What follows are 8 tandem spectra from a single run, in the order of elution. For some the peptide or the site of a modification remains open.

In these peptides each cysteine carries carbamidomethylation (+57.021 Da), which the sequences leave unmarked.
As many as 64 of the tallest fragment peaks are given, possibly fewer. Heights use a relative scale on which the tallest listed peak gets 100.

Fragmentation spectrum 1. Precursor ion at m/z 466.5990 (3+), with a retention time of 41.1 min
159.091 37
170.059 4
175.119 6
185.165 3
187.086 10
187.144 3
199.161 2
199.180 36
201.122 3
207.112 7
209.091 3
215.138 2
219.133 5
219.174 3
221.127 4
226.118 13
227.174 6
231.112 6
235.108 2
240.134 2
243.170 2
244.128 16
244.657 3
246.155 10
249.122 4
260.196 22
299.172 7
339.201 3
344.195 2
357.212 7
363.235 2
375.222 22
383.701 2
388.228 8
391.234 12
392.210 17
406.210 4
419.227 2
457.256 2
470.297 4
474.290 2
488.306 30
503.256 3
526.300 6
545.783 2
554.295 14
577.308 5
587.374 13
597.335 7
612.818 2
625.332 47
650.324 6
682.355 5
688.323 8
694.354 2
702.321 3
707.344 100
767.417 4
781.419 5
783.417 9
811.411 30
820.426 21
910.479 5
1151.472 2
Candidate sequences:
1. SFREYKVLLDK - tentative, 50%
2. another sequence or form - tentative, 50%
Peak identities:
159.091 37 none
170.059 4 none
175.119 6 none
185.165 3 none
187.086 10 none
187.144 3 none
199.161 2 none
199.180 36 none
201.122 3 none
207.112 7 a(2)
209.091 3 none
215.138 2 none
219.133 5 none
219.174 3 none
221.127 4 none
226.118 13 none
227.174 6 none
231.112 6 none
235.108 2 b(2)
240.134 2 none
243.170 2 none
244.128 16 y(2)-18
244.657 3 y(4)^2+
246.155 10 none
249.122 4 none
260.196 22 none
299.172 7 none
339.201 3 none
344.195 2 none
357.212 7 y(3)-18
363.235 2 none
375.222 22 y(3)
383.701 2 none
388.228 8 none
391.234 12 internal YKV
392.210 17 none
406.210 4 b(6)^2+
419.227 2 none
457.256 2 none
470.297 4 y(4)-18
474.290 2 none
488.306 30 y(4)
503.256 3 none
526.300 6 none
545.783 2 none
554.295 14 none
577.308 5 internal REYK
587.374 13 y(5)
597.335 7 none
612.818 2 none
625.332 47 none
650.324 6 none
682.355 5 none
688.323 8 none
694.354 2 none
702.321 3 none
707.344 100 none
767.417 4 none
781.419 5 none
783.417 9 a(6)
811.411 30 b(6)
820.426 21 none
910.479 5 b(7)
1151.472 2 none
Further peaks fit a co-eluting peptide: IIGFDNVR [z=2] - y(1) 175.119, b(2) 227.174, y(3) 388.228, y(4) 503.256, y(5) 650.324, y(6) 707.344, y(7) 820.426

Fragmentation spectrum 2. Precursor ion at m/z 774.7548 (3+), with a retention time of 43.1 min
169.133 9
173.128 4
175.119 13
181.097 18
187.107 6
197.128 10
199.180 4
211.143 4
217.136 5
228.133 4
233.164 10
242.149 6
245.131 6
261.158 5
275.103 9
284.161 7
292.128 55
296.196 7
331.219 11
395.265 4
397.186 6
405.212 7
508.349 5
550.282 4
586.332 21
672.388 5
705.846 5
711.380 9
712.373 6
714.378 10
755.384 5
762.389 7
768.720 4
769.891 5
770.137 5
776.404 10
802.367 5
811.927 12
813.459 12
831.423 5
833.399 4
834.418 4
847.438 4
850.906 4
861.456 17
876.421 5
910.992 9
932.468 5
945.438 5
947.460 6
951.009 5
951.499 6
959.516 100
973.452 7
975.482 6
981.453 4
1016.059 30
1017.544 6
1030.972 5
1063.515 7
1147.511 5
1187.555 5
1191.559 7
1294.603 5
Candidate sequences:
1. YQLPVVVIVFNNGGVYGGDRR - fairly confident, 90%
Modifications: none | Elemental formula: C106H164N30O29 | Intensity explained: 55% | Bond coverage: 9 of 20
Peak identities:
169.133 9 internal PV-28
173.128 4 none
175.119 13 y(1)
181.097 18 none
187.107 6 none
197.128 10 internal PV
199.180 4 none
211.143 4 internal LP
217.136 5 none
228.133 4 none
233.164 10 none
242.149 6 internal QL
245.131 6 none
261.158 5 none
275.103 9 b(2)-17
284.161 7 none
292.128 55 b(2)
296.196 7 internal PVV
331.219 11 y(2)
395.265 4 internal PVVV
397.186 6 none
405.212 7 b(3)
508.349 5 internal PVVVI
550.282 4 none
586.332 21 none
672.388 5 none
705.846 5 y(13)^2+
711.380 9 none
712.373 6 none
714.378 10 none
755.384 5 none
762.389 7 y(14)^2+
768.720 4 none
769.891 5 none
770.137 5 none
776.404 10 none
802.367 5 none
811.927 12 y(15)^2+
813.459 12 none
831.423 5 none
833.399 4 none
834.418 4 none
847.438 4 none
850.906 4 none
861.456 17 y(16)^2+
876.421 5 none
910.992 9 y(17)^2+
932.468 5 none
945.438 5 none
947.460 6 none
951.009 5 y(18)-17^2+
951.499 6 none
959.516 100 y(18)^2+
973.452 7 none
975.482 6 none
981.453 4 none
1016.059 30 y(19)^2+
1017.544 6 none
1030.972 5 none
1063.515 7 none
1147.511 5 y(11)-17
1187.555 5 none
1191.559 7 none
1294.603 5 none

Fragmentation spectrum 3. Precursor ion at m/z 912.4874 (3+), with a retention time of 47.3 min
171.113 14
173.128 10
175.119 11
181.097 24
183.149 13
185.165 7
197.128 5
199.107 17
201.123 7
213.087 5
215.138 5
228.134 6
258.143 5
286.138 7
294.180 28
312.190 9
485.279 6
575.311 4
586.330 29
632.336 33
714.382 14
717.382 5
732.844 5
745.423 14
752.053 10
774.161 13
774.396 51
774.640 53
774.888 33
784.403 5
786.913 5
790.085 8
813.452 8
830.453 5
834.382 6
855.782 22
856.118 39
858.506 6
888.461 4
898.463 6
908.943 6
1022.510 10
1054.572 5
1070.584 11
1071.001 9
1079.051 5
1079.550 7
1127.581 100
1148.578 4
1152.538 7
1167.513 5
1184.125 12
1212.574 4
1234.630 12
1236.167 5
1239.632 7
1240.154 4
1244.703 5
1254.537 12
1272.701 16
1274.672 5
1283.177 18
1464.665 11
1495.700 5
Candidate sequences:
1. AVPTLPINIEDAARSEVEIEQALEK - fairly confident, 90%
Modifications: none | Elemental formula: C119H199N31O42 | Intensity explained: 36% | Bond coverage: 11 of 24
Peak identities:
171.113 14 b(2)
173.128 10 none
175.119 11 none
181.097 24 none
183.149 13 none
185.165 7 none
197.128 5 none
199.107 17 none
201.123 7 none
213.087 5 none
215.138 5 none
228.134 6 none
258.143 5 y(2)-18
286.138 7 none
294.180 28 internal PTL-18
312.190 9 internal PTL
485.279 6 none
575.311 4 none
586.330 29 none
632.336 33 none
714.382 14 none
717.382 5 y(6)
732.844 5 none
745.423 14 none
752.053 10 none
774.161 13 none
774.396 51 none
774.640 53 none
774.888 33 none
784.403 5 none
786.913 5 y(14)^2+
790.085 8 none
813.452 8 none
830.453 5 y(7)
834.382 6 none
855.782 22 y(23)^3+
856.118 39 y(23)^3+ isotope
858.506 6 none
888.461 4 none
898.463 6 none
908.943 6 y(16)^2+
1022.510 10 y(18)^2+
1054.572 5 none
1070.584 11 none
1071.001 9 none
1079.051 5 y(19)^2+
1079.550 7 y(19)^2+ isotope
1127.581 100 y(20)^2+
1148.578 4 none
1152.538 7 none
1167.513 5 none
1184.125 12 y(21)^2+
1212.574 4 none
1234.630 12 y(22)^2+
1236.167 5 none
1239.632 7 none
1240.154 4 none
1244.703 5 none
1254.537 12 none
1272.701 16 none
1274.672 5 y(11)
1283.177 18 y(23)^2+
1464.665 11 none
1495.700 5 none

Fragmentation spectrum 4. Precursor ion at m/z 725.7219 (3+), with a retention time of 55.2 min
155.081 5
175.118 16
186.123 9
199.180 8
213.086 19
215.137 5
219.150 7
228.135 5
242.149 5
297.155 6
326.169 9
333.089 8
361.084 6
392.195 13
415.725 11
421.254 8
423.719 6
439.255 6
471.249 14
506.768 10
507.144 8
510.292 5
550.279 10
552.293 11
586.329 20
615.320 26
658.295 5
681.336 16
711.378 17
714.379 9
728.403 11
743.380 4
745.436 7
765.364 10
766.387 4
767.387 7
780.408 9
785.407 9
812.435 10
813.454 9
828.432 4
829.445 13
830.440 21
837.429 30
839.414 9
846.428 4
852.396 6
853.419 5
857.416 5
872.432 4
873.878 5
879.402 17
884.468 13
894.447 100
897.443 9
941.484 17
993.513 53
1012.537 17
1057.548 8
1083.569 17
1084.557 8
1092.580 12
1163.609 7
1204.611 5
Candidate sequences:
1. LLQEATEVGAAVVGGVEMFVR - confident, 99%
Modifications: none | Elemental formula: C96H159N25O30S | Intensity explained: 47% | Bond coverage: 14 of 20
Peak identities:
155.081 5 none
175.118 16 y(1)
186.123 9 none
199.180 8 a(2)
213.086 19 none
215.137 5 none
219.150 7 none
228.135 5 internal VGA
242.149 5 internal LQ
297.155 6 none
326.169 9 none
333.089 8 none
361.084 6 none
392.195 13 none
415.725 11 none
421.254 8 y(3)
423.719 6 none
439.255 6 none
471.249 14 none
506.768 10 none
507.144 8 none
510.292 5 none
550.279 10 none
552.293 11 y(4)
586.329 20 none
615.320 26 none
658.295 5 none
681.336 16 y(5)
711.378 17 none
714.379 9 none
728.403 11 none
743.380 4 none
745.436 7 none
765.364 10 none
766.387 4 none
767.387 7 b(7)-18
780.408 9 y(6)
785.407 9 b(7)
812.435 10 none
813.454 9 none
828.432 4 none
829.445 13 none
830.440 21 none
837.429 30 y(7)
839.414 9 none
846.428 4 y(17)^2+
852.396 6 none
853.419 5 none
857.416 5 none
872.432 4 none
873.878 5 none
879.402 17 none
884.468 13 b(8)
894.447 100 y(8)
897.443 9 none
941.484 17 b(9)
993.513 53 y(9)
1012.537 17 b(10)
1057.548 8 none
1083.569 17 b(11)
1084.557 8 none
1092.580 12 y(10)
1163.609 7 y(11)
1204.611 5 none

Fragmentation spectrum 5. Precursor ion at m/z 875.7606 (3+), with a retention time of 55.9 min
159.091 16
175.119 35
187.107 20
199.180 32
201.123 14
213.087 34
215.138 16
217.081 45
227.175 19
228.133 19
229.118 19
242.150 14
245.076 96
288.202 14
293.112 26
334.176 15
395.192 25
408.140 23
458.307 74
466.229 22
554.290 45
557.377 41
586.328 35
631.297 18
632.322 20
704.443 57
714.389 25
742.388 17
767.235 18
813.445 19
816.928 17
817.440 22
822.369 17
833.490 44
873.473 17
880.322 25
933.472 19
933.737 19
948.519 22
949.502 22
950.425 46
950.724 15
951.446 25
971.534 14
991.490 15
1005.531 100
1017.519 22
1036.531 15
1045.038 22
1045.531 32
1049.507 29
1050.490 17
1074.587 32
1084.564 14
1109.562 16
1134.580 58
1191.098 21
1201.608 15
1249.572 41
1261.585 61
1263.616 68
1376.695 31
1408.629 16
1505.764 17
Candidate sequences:
1. SVFAMPETALGLFPDVGASYFYSR - fairly confident, 90%
Modifications: none | Elemental formula: C123H177N27O35S | Intensity explained: 16% | Bond coverage: 9 of 23
Peak identities:
159.091 16 none
175.119 35 y(1)
187.107 20 b(2)
199.180 32 none
201.123 14 none
213.087 34 none
215.138 16 none
217.081 45 none
227.175 19 none
228.133 19 none
229.118 19 none
242.150 14 none
245.076 96 none
288.202 14 none
293.112 26 none
334.176 15 b(3)
395.192 25 none
408.140 23 none
458.307 74 none
466.229 22 none
554.290 45 none
557.377 41 none
586.328 35 none
631.297 18 y(11)^2+
632.322 20 none
704.443 57 none
714.389 25 none
742.388 17 none
767.235 18 none
813.445 19 none
816.928 17 none
817.440 22 none
822.369 17 y(6)
833.490 44 none
873.473 17 none
880.322 25 none
933.472 19 none
933.737 19 none
948.519 22 none
949.502 22 none
950.425 46 y(8)
950.724 15 none
951.446 25 none
971.534 14 none
991.490 15 none
1005.531 100 none
1017.519 22 none
1036.531 15 none
1045.038 22 none
1045.531 32 y(19)^2+
1049.507 29 y(9)
1050.490 17 none
1074.587 32 none
1084.564 14 none
1109.562 16 none
1134.580 58 none
1191.098 21 none
1201.608 15 none
1249.572 41 none
1261.585 61 y(11)
1263.616 68 none
1376.695 31 none
1408.629 16 y(12)
1505.764 17 none

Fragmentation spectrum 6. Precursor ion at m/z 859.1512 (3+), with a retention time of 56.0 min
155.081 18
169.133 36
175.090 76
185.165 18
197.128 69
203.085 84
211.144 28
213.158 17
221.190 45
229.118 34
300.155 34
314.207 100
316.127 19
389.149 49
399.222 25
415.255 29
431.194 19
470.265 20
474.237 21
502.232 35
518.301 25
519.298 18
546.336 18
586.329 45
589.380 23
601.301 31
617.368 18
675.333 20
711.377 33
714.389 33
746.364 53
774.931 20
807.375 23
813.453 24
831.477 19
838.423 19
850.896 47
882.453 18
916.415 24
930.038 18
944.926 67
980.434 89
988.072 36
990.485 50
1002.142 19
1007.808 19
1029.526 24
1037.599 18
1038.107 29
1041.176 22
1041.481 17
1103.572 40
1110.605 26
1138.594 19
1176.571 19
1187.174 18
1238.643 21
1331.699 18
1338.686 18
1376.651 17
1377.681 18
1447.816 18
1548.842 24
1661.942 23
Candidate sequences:
1. AMADLVLGNLEAHFLNKPLLTPVV - fairly confident, 90%
Modifications: none | Elemental formula: C119H195N29O32S | Intensity explained: 32% | Bond coverage: 7 of 23
Peak identities:
155.081 18 none
169.133 36 none
175.090 76 a(2)
185.165 18 none
197.128 69 none
203.085 84 b(2)
211.144 28 none
213.158 17 none
221.190 45 none
229.118 34 none
300.155 34 internal ADL
314.207 100 y(3)
316.127 19 none
389.149 49 b(4)
399.222 25 internal ADLV
415.255 29 y(4)
431.194 19 internal MADL
470.265 20 none
474.237 21 a(5)
502.232 35 b(5)
518.301 25 none
519.298 18 none
546.336 18 none
586.329 45 none
589.380 23 none
601.301 31 b(6)
617.368 18 none
675.333 20 none
711.377 33 none
714.389 33 b(7)
746.364 53 none
774.931 20 none
807.375 23 none
813.453 24 none
831.477 19 none
838.423 19 none
850.896 47 none
882.453 18 none
916.415 24 none
930.038 18 none
944.926 67 none
980.434 89 none
988.072 36 y(18)^2+
990.485 50 none
1002.142 19 none
1007.808 19 none
1029.526 24 none
1037.599 18 y(19)^2+
1038.107 29 y(19)^2+ isotope
1041.176 22 none
1041.481 17 none
1103.572 40 none
1110.605 26 none
1138.594 19 none
1176.571 19 none
1187.174 18 y(22)^2+
1238.643 21 none
1331.699 18 none
1338.686 18 none
1376.651 17 none
1377.681 18 none
1447.816 18 none
1548.842 24 none
1661.942 23 none

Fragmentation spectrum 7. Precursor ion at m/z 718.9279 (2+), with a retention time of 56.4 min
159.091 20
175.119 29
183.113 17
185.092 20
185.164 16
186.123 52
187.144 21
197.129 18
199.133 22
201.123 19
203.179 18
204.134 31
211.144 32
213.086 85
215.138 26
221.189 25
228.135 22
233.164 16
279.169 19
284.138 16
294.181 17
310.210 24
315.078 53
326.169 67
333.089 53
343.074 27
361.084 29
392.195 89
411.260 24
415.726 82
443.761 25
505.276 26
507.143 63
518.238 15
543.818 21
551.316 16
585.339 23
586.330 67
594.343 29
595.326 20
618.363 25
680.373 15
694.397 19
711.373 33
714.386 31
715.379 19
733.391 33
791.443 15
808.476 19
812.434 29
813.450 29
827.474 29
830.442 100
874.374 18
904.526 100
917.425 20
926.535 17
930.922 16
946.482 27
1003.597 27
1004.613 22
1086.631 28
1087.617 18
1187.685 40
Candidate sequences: none found

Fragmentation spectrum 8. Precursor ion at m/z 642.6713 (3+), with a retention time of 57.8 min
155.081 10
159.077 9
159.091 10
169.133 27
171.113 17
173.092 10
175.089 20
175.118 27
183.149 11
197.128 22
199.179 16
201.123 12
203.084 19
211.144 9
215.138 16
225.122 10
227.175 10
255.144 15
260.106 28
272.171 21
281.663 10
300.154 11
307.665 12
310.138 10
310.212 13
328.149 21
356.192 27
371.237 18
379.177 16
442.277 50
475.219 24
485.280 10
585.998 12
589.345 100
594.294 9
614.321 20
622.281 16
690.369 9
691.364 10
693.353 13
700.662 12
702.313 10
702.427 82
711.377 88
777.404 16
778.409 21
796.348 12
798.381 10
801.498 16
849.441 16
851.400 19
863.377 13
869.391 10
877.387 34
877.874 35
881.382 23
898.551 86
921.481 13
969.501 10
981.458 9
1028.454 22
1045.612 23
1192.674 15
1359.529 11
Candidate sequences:
1. AMGFPTEFFPVLFAVPR - confident, 99%
Modifications: none | Elemental formula: C95H136N20O21S | Intensity explained: 55% | Bond coverage: 12 of 16
Peak identities:
155.081 10 none
159.077 9 none
159.091 10 none
169.133 27 internal PV-28
171.113 17 internal AV
173.092 10 none
175.089 20 a(2)
175.118 27 y(1)
183.149 11 none
197.128 22 internal PV
199.179 16 none
201.123 12 none
203.084 19 b(2)
211.144 9 none
215.138 16 none
225.122 10 none
227.175 10 none
255.144 15 y(2)-17
260.106 28 b(3)
272.171 21 y(2)
281.663 10 none
300.154 11 none
307.665 12 none
310.138 10 internal PTE-18
310.212 13 internal PVL
328.149 21 internal PTE
356.192 27 none
371.237 18 y(3)
379.177 16 none
442.277 50 y(4)
475.219 24 internal FPTE
485.280 10 none
585.998 12 none
589.345 100 y(5)
594.294 9 none
614.321 20 none
622.281 16 internal PTEFF
690.369 9 none
691.364 10 none
693.353 13 none
700.662 12 none
702.313 10 none
702.427 82 y(6)
711.377 88 none
777.404 16 none
778.409 21 none
796.348 12 none
798.381 10 none
801.498 16 y(7)
849.441 16 none
851.400 19 none
863.377 13 b(8)-18
869.391 10 none
877.387 34 none
877.874 35 none
881.382 23 b(8)
898.551 86 y(8)
921.481 13 none
969.501 10 none
981.458 9 none
1028.454 22 b(9)
1045.612 23 y(9)
1192.674 15 y(10)
1359.529 11 none

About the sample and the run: The sample was taken from Nicotiana benthamiana. Sample conditions: material: leaf; treatment: vehicle (DMSO). Protein digestion was performed with trypsin. Tandem mass spectra were obtained on Q Exactive by means of HCD fragmentation.